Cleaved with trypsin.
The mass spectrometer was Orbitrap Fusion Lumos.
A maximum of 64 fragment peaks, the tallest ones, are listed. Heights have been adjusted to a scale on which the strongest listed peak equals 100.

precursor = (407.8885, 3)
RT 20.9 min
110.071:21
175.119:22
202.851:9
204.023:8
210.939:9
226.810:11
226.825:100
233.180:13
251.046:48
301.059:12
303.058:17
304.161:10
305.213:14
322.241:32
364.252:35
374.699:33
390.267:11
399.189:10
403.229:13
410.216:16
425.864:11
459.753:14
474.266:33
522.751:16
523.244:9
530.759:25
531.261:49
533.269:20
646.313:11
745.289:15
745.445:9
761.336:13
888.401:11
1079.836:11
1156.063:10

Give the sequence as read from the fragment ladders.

In neutral form, the 3+ precursor at m/z 407.8885 has a mass of 1220.644 Da.

y series, C-terminal end first, starting from the mass of water plus a proton (19.018):
y1 175.119: +156.101 = R
y2 304.161: +129.042 = E
y3 403.229: +99.068 = V
y4 474.266: +71.037 = A
y6 646.313: +172.047 = maybe D + G; order not shown
y7 761.336: +115.023 = D
From the last y ion up to MH+: 460.31 = R with the terminal +304.21

What the steps support is [+304.2071]-RD[gap 172.047]AVER; they leave the rest open.

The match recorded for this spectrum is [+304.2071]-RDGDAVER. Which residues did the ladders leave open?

GD accounts for the 172.047 gap (calc. 172.048).
Peptide mass: 1220.643 Da (calculated).

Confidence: 0.99
Assigned peaks: 175.12 [y1], 304.16 [y2], 403.23 [y3], 474.27 [y4], 646.31 [y6], 761.34 [y7], 374.70 [b4^2+], 410.22 [b5^2+], 459.75 [b6^2+], 305.21 [cleaved tag]